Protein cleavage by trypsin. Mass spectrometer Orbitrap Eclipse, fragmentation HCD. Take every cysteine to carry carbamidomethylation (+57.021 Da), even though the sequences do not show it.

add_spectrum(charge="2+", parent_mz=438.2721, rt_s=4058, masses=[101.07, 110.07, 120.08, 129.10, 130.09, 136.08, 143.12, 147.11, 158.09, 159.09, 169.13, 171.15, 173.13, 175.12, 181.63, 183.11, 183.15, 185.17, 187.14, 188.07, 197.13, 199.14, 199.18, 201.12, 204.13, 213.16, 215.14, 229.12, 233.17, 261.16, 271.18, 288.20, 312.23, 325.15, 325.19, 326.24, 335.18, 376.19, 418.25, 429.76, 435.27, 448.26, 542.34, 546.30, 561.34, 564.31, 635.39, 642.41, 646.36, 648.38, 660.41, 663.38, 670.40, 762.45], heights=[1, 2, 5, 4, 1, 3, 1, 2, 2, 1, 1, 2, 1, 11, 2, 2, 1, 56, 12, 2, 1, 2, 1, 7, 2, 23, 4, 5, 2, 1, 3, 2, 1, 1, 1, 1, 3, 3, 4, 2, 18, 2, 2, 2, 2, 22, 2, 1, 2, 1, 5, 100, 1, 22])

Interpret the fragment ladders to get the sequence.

From precursor m/z 438.2721 and charge 2+, the neutral mass comes to 874.530 Da.

y fragments, read from the C-terminus, starting with one water and one proton (19.018):
y1 175.12: +156.10 = R
y2 288.20: +113.08 = L/I
y3 435.27: +147.07 = F
y4 564.31: +129.04 = E
y5 663.38: +99.07 = V
y6 762.45: +99.07 = V
End of the y ladder to MH+: 113.09 = L/I

b series read N-terminus first; origin at a proton (1.007):
b2 213.16: +212.15 = possibly L/I + V
b3 312.23: +99.07 = V

Match: IVVEFLR, calculated mass 874.528 Da. The steps do not tell L from I, so the letters chosen there are not shown by the ladders.

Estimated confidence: 99%
Assignments: 120.08 = Imm-F, 158.09 = y1-NH3, 171.15 = VV-CO internal, 175.12 = y1, 185.17 = a2, 199.14 = VV internal, 201.12 = VE-CO internal, 213.16 = b2, 229.12 = VE internal, 233.17 = FL-CO internal, 261.16 = FL internal, 271.18 = y2-NH3, 288.20 = y2, 312.23 = b3, 376.19 = VEF internal, 418.25 = y3-NH3, 435.27 = y3, 546.30 = y4-H2O, 564.31 = y4, 646.36 = y5-NH3, 663.38 = y5, 762.45 = y6